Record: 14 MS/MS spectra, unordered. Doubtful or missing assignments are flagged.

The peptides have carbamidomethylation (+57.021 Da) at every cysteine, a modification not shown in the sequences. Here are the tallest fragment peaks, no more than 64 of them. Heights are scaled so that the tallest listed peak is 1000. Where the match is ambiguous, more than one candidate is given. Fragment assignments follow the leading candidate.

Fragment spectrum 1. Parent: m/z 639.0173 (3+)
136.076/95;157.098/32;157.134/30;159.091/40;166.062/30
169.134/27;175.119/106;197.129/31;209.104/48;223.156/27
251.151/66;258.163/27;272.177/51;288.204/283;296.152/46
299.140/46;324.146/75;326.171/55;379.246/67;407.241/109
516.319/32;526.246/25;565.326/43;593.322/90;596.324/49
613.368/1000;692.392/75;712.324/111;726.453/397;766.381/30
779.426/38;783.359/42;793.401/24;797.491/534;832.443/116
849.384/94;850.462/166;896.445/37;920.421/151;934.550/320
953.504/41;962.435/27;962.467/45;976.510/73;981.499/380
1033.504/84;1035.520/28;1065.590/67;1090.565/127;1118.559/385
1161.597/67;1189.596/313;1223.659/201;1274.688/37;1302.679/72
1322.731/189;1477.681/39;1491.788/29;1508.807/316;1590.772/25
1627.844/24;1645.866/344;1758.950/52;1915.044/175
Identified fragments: 175.119 (y1 +R) | 288.204 (y2 +I) | 516.319 (y4 +VE) | 613.368 (y5 +P) | 726.453 (y6 +L) | 797.491 (y7 +A) | 934.550 (y8 +H) | 1065.590 (y9 +M) | 1223.659 (y11 +SA) | 1322.731 (y12 +V) | 1508.807 (y13 +W) | 1645.866 (y14 +H) | 1758.950 (y15 +I) | 157.098 (b2 +GV) | 407.241 (b4 +IH) | 593.322 (b5 +W) | 692.392 (b6 +V) | 779.426 (b7 +S) | 850.462 (b8 +A) | 981.499 (b9 +M) | 1118.559 (b10 +H) | 1189.596 (b11 +A) | 1302.679 (b12 +L) | 1627.844 (b15 +PVE) | 1491.788 (y13-NH3) | 832.443 (b8-H2O) | 379.246 (a4) | 565.326 (a5) | 953.504 (a9) | 1090.565 (a10) | 1161.597 (a11) | 1274.688 (a12) | 1915.044 (precursor) | 169.134 (int PV-CO) | 197.129 (int PV) | 209.104 (int HA) | 223.156 (int IH-CO) | 251.151 (int IH) | 296.152 (int HW-CO) | 324.146 (int HW) | 326.171 (int PVE) | 159.091 (imm(W))
Proposed sequence: GVIHWVSAMHALPVEIR (99%)

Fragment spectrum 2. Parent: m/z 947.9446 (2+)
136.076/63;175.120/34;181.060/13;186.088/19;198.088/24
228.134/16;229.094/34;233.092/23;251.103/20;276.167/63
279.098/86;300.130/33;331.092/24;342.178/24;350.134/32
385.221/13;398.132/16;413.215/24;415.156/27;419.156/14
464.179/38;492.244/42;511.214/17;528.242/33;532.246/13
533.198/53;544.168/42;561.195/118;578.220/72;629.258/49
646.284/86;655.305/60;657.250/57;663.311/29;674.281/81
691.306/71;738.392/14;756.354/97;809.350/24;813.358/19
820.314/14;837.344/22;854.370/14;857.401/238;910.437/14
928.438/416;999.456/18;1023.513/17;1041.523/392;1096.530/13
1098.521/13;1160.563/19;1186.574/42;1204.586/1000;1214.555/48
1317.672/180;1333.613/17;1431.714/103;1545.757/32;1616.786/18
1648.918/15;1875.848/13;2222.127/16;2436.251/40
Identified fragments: 175.120 (y1 +R) | 276.167 (y2 +T) | 492.244 (y4 +SE) | 655.305 (y5 +Y) | 756.354 (y6 +T) | 857.401 (y7 +T) | 928.438 (y8 +A) | 1041.523 (y9 +L) | 1204.586 (y10 +Y) | 1317.672 (y11 +I) | 1431.714 (y12 +N) | 1545.757 (y13 +N) | 1616.786 (y14 +A) | 279.098 (b2 +YD) | 350.134 (b3 +A) | 464.179 (b4 +N) | 578.220 (b5 +N) | 691.306 (b6 +I) | 854.370 (b7 +Y) | 910.437 (y8-H2O) | 1023.513 (y9-H2O) | 1186.574 (y10-H2O) | 561.195 (b5-NH3) | 674.281 (b6-NH3) | 837.344 (b7-NH3) | 251.103 (a2) | 663.311 (a6) | 186.088 (int AN) | 228.134 (int NI) | 229.094 (int NN) | 300.130 (int ANN) | 342.178 (int NNI) | 413.215 (int ANNI) | 415.156 (int DANN) | 136.076 (imm(Y))
Proposed sequence: YDANNIYLATTYSETR (99%)

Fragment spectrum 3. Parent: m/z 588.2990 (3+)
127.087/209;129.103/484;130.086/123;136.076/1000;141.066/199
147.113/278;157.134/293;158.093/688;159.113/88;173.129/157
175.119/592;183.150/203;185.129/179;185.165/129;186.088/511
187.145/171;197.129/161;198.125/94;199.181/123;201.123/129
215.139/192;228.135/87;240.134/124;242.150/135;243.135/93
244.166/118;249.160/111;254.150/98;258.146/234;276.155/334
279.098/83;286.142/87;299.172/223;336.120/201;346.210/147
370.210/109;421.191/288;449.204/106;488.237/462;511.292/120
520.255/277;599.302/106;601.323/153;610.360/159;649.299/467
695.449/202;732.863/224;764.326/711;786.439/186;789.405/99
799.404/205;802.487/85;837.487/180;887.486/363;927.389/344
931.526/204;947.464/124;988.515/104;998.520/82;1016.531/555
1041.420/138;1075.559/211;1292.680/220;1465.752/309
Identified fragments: 147.113 (y1 +K) | 276.155 (y2 +E) | 488.237 (y4 +PD) | 601.323 (y5 +L) | 786.439 (y7 +GK) | 887.486 (y8 +T) | 1016.531 (y9 +E) | 1292.680 (y11 +YI) | 732.863 (y13^2 +GD) | 789.405 (y14^2 +I) | 186.088 (b2 +NA) | 299.172 (b3 +I) | 129.103 (y1-H2O) | 130.086 (y1-NH3) | 258.146 (y2-H2O) | 998.520 (y9-H2O) | 158.093 (a2) | 242.150 (int AIG) | 286.142 (int IGD) | 336.120 (int GDY) | 449.204 (int IGDY) | 136.076 (imm(Y))
Proposed sequence: NAIGDYIETGKLPDEK (99%)

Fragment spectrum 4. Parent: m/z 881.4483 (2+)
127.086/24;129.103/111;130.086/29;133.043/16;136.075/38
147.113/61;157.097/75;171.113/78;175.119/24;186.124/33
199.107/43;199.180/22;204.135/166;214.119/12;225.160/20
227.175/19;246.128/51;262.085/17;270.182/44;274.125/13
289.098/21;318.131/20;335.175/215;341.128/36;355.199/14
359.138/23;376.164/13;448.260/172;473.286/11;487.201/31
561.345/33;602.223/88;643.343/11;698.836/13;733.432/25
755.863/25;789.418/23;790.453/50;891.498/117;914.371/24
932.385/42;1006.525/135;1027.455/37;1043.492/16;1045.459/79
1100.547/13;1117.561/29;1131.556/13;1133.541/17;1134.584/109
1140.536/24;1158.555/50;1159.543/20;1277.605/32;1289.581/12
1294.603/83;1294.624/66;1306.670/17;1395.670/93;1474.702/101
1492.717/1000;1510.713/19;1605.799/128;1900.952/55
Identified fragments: 147.113 (y1 +K) | 204.135 (y2 +G) | 335.175 (y3 +M) | 448.260 (y4 +I) | 561.345 (y5 +I) | 733.432 (y7 +TA) | 790.453 (y8 +G) | 891.498 (y9 +T) | 1006.525 (y10 +D) | 1134.584 (y11 +Q) | 1395.670 (y13 +TC) | 1492.717 (y14 +P) | 1605.799 (y15 +L) | 157.097 (b2 +GV) | 270.182 (b3 +L) | 130.086 (y1-NH3) | 186.124 (y2-H2O) | 1117.561 (y11-NH3) | 1474.702 (y14-H2O) | 129.103 (a2) | 171.113 (int PT-CO) | 199.107 (int PT) | 199.180 (int II-CO) | 227.175 (int II) | 262.085 (int TC) | 289.098 (int CQ) | 341.128 (int PTC-H2O) | 359.138 (int PTC) | 487.201 (int PTCQ) | 602.223 (int PTCQD) | 133.043 (imm(C(cam)))
Proposed sequence: GVLPTCQDTGTAIIMGK (90%) / GVLPTCQDTGTALIMGK (5%)

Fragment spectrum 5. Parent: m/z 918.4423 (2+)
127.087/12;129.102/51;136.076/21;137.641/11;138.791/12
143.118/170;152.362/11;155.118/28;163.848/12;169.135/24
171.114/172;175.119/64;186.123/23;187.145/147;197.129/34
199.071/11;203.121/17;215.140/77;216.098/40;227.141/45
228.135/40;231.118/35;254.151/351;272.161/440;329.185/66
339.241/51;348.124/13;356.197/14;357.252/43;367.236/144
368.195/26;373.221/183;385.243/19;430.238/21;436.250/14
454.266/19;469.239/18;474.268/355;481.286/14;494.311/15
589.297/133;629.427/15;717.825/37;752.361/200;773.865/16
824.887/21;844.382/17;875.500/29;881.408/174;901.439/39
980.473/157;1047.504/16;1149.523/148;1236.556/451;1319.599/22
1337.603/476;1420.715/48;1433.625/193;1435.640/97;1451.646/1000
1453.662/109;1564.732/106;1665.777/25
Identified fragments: 175.119 (y1 +R) | 1665.777 (y14) | 171.114 (b2 +AV) | 272.161 (b3 +T) | 875.500 (b8) | 254.151 (b3-H2O) | 143.118 (a2) | 329.185 (int LQS)
Proposed sequence: AVTFKLQSEDDQSDPR (90%)

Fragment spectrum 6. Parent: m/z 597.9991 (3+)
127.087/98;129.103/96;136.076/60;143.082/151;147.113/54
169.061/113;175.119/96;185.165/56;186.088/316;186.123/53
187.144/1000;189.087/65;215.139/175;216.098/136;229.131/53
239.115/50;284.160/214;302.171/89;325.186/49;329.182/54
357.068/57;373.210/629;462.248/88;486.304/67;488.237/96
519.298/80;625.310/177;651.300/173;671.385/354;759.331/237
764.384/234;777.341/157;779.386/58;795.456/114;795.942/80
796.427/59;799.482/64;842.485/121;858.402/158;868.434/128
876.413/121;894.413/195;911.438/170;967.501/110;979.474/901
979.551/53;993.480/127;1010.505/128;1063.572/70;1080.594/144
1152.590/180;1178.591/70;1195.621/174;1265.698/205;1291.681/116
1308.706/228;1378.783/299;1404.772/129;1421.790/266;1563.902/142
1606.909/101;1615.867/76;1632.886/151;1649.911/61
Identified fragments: 175.119 (y1 +R) | 1649.911 (y15) | 143.082 (b2 +AA) | 1632.886 (y15-NH3) | 796.427 (b8-H2O)
Proposed sequence: AAETLNITPGAVSRHVR (60%)

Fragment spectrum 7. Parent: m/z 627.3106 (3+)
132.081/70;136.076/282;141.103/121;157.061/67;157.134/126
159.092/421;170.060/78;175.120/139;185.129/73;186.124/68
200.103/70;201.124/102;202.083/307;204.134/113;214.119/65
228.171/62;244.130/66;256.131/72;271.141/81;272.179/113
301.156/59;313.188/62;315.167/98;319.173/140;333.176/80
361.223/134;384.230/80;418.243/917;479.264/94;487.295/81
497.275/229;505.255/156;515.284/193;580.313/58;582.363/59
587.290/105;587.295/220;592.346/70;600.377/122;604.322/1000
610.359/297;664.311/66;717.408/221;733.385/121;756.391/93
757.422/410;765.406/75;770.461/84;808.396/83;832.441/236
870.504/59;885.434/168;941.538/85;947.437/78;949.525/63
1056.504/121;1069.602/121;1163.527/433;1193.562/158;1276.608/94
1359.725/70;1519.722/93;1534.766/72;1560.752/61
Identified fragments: 361.223 (y3 +SRV) | 418.243 (y4 +G) | 604.322 (y5 +W) | 717.408 (y6 +L) | 832.441 (y7 +D) | 228.171 (b2 +VK) | 756.391 (b7) | 885.434 (b8 +E) | 1163.527 (b10 +YD) | 1276.608 (b11 +L) | 1519.722 (b13 +WG) | 587.295 (y5-NH3) | 136.076 (imm(Y)) | 159.092 (imm(W))
Proposed sequence: VKVENADEYDLWGSRV (99%)

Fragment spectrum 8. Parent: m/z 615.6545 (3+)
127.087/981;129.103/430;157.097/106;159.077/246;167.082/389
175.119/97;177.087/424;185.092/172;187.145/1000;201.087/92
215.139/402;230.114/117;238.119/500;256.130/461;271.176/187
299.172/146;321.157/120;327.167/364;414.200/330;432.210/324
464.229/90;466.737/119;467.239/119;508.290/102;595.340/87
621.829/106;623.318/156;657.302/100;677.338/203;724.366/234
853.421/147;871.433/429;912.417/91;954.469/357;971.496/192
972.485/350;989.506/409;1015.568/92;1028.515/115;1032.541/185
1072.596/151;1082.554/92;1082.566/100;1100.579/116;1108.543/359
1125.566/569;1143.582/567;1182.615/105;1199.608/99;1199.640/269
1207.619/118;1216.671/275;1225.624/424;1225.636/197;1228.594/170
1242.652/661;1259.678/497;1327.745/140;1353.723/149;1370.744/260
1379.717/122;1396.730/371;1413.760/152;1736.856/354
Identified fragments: 175.119 (y1 +R) | 724.366 (y13^2) | 157.097 (b2 +GV) | 1082.566 (b10) | 1242.652 (b11 +C) | 621.829 (b11^2) | 1370.744 (b13 +AG) | 1225.624 (b11-NH3) | 1353.723 (b13-NH3) | 677.338 (b13-NH3^2) | 129.103 (a2)
Proposed sequence: GVAGIFFVYKCAGASAAR (90%)

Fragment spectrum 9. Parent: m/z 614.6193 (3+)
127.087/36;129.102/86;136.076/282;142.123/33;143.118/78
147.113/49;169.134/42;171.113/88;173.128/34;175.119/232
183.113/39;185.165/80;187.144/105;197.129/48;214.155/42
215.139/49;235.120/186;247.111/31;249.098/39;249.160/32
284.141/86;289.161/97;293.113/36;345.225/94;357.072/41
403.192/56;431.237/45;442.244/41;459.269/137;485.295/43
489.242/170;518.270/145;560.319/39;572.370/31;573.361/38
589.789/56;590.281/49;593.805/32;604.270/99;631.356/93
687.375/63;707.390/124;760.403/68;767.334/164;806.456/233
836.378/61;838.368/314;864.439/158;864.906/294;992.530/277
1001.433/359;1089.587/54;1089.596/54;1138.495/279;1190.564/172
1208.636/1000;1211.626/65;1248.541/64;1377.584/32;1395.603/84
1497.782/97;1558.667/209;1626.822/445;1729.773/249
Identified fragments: 175.119 (y1 +R) | 289.161 (y2 +N) | 489.242 (y4 +AE) | 604.270 (y5 +D) | 767.334 (y6 +Y) | 838.368 (y7 +A) | 1001.433 (y8 +Y) | 1138.495 (y9 +H) | 1395.603 (y11 +EQ) | 1558.667 (y12 +Y) | 836.378 (y13^2 +L) | 171.113 (b2 +IG) | 1248.541 (y10-H2O) | 1377.584 (y11-H2O) | 143.118 (a2) | 136.076 (imm(Y))
Proposed sequence: IGLYEQHYAYDAENR (99%)

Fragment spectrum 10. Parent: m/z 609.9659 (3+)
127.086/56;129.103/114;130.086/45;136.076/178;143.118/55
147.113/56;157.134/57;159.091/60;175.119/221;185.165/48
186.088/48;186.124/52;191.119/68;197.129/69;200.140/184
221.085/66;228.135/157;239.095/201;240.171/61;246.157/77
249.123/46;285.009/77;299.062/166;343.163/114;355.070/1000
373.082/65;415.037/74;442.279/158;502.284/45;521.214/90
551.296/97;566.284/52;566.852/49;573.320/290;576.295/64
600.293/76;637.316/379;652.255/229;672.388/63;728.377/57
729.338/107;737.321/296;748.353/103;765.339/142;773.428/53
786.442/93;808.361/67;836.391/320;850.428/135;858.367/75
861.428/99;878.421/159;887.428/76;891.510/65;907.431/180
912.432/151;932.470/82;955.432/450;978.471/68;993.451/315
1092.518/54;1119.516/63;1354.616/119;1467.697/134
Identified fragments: 175.119 (y1 +R) | 566.284 (y4 +MLM[Oxidation]) | 637.316 (y5 +A) | 850.428 (y7 +NV) | 737.321 (b8) | 836.391 (b9 +V) | 907.431 (b10 +A) | 978.471 (b11 +A) | 1092.518 (b12 +N) | 502.284 (y4-CH4SO) | 573.320 (y5-CH4SO) | 672.388 (y6-CH4SO) | 786.442 (y7-CH4SO)
Proposed sequence: GEAAHEAAVAANVAMLM[Oxidation]R (50%) / GEAAHEAAVAANVAM[Oxidation]LMR (35%)

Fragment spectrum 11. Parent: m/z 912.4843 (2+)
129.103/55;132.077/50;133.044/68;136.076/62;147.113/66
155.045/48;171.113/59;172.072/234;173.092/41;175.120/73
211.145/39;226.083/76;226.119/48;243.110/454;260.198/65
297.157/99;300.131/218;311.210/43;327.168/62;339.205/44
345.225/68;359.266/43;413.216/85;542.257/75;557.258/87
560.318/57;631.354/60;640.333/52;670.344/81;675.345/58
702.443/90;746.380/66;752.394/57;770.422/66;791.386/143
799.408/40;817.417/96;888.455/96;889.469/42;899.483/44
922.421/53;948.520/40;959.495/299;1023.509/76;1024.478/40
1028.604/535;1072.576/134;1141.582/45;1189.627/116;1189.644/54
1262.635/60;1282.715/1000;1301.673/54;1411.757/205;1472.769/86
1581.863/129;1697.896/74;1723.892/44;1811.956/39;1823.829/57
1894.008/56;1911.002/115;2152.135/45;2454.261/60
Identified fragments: 175.120 (y1 +R) | 345.225 (y3 +VA) | 675.345 (y6 +SQD) | 746.380 (y7 +A) | 817.417 (y8 +A) | 888.455 (y9 +A) | 959.495 (y10 +A) | 1072.576 (y11 +I) | 1282.715 (y13 +PL) | 1411.757 (y14 +E) | 1581.863 (y16 +GL) | 243.110 (b2 +NQ) | 300.131 (b3 +G) | 413.216 (b4 +L) | 542.257 (b5 +E) | 752.394 (b7 +PL) | 799.408 (y8-H2O) | 226.083 (b2-NH3) | 171.113 (int GL) | 211.145 (int PL) | 889.469 (y9 isotope)
Proposed sequence: NQGLEPLIAAAASQDVAR (99%)

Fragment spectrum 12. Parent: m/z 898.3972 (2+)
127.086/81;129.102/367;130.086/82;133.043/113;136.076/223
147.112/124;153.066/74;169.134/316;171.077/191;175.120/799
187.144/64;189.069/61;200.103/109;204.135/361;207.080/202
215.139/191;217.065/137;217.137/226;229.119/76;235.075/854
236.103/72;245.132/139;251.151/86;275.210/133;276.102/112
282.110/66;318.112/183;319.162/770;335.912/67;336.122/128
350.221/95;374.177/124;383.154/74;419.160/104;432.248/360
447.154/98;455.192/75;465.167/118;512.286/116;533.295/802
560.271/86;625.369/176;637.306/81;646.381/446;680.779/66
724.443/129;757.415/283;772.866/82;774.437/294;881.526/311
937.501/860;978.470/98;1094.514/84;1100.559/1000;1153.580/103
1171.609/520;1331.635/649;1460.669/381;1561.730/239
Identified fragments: 147.112 (y1 +K) | 204.135 (y2 +G) | 319.162 (y3 +D) | 432.248 (y4 +I) | 533.295 (y5 +T) | 646.381 (y6 +L) | 774.437 (y7 +Q) | 937.501 (y8 +Y) | 1100.559 (y9 +Y) | 1171.609 (y10 +A) | 1331.635 (y11 +C) | 1460.669 (y12 +E) | 1561.730 (y13 +T) | 235.075 (b2 +M[Oxidation]S) | 336.122 (b3 +T) | 465.167 (b4 +E) | 129.102 (y1-H2O) | 130.086 (y1-NH3) | 757.415 (y7-NH3) | 1153.580 (y10-H2O) | 171.077 (b2-CH4SO) | 217.065 (b2-H2O) | 318.112 (b3-H2O) | 447.154 (b4-H2O) | 207.080 (a2) | 187.144 (int LT-CO) | 215.139 (int LT) | 229.119 (int ID) | 455.192 (int YYQ) | 133.043 (imm(C(cam))) | 136.076 (imm(Y))
Proposed sequence: M[Oxidation]STECAYYQLTIDGK (99%)

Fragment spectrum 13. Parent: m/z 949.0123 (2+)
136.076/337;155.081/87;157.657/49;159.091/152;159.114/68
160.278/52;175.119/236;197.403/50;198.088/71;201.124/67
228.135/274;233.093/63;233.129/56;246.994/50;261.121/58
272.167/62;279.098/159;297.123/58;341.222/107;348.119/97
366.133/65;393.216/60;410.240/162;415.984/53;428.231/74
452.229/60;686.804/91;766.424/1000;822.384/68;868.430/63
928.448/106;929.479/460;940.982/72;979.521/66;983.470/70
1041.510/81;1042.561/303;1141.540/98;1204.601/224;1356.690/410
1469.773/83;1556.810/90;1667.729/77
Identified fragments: 428.231 (y4) | 766.424 (y7 +PQI) | 929.479 (y8 +Y) | 1042.561 (y9 +L) | 228.135 (b2 +LN) | 341.222 (b3 +L) | 1356.690 (b12) | 1469.773 (b13 +I) | 1556.810 (b14 +S) | 410.240 (b4-H2O) | 201.124 (int LS) | 233.129 (int YP-CO) | 261.121 (int YP) | 136.076 (imm(Y))
Proposed sequence: LNLSLGEQLYPQISGHK (99%)

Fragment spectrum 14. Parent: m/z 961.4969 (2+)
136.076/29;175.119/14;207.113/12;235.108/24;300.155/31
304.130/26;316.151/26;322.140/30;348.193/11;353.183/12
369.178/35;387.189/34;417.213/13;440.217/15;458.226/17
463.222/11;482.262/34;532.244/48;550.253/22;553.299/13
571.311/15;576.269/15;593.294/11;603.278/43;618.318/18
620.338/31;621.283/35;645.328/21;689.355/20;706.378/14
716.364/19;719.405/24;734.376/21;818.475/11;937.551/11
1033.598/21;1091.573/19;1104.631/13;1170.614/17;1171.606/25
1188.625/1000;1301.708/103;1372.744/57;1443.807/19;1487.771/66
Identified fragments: 175.119 (y1 +R) | 620.338 (y6) | 719.405 (y7 +V) | 818.475 (y8 +V) | 1091.573 (y11 +EGS) | 1188.625 (y12 +P) | 1301.708 (y13 +L) | 1372.744 (y14 +A) | 1487.771 (y15 +D) | 235.108 (b2 +YA) | 322.140 (b3 +S) | 550.253 (b5 +LD) | 621.283 (b6 +A) | 734.376 (b7 +L) | 1170.614 (y12-H2O) | 1171.606 (y12-NH3) | 304.130 (b3-H2O) | 417.213 (b4-H2O) | 532.244 (b5-H2O) | 603.278 (b6-H2O) | 716.364 (b7-H2O) | 207.113 (a2) | 593.294 (a6) | 706.378 (a7) | 300.155 (int LDA) | 316.151 (int SLD) | 387.189 (int ASLD) | 136.076 (imm(Y))
Proposed sequence: YASLDALPEGSVVGTSSLR (99%)

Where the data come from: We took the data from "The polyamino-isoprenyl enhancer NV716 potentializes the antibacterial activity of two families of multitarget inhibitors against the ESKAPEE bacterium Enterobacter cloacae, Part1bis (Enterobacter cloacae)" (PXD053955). The sample was prepared from Enterobacter cloacae. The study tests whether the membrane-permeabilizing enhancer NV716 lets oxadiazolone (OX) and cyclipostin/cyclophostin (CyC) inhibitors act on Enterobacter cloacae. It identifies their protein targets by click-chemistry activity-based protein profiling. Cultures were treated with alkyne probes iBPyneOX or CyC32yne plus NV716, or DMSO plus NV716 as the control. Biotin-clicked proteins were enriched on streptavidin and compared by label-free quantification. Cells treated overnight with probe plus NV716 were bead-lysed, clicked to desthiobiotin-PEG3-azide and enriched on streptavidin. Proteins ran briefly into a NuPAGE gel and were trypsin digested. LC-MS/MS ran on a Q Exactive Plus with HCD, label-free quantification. Digest: trypsin. Instrument: Q Exactive Plus. Fragment peaks have been charge-reduced to 1+ wherever their charge could be determined.